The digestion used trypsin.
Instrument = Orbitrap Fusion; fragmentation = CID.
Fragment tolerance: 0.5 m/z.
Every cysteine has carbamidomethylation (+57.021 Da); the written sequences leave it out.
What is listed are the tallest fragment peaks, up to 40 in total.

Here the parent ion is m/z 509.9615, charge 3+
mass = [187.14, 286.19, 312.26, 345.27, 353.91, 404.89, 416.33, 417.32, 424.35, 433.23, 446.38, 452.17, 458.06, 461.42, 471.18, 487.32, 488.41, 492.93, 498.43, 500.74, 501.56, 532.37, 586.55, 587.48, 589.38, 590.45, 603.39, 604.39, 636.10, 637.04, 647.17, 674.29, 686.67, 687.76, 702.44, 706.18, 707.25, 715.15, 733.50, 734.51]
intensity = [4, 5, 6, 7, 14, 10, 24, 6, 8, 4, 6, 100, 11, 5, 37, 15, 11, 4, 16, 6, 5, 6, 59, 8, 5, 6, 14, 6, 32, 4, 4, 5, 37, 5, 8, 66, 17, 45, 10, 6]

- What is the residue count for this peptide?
  The peptide has 14 residues.

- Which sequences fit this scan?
  VGTVNRAQLEEIAK [99%]

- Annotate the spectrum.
  - 404.89: b8-H2O^2
- 458.06: y12^3
- 471.18: b5
- 586.55: y10^2
- 589.38: y5
- 636.10: y11^2
- 686.67: y12^2
- 702.44: y6
- 715.15: y13^2

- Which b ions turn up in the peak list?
  b5.

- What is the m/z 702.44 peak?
  m/z 702.44 is labelled y6, which refers to the last 6 residues (LEEIAK), charge 1+.

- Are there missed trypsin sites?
  1 left uncut: after R6.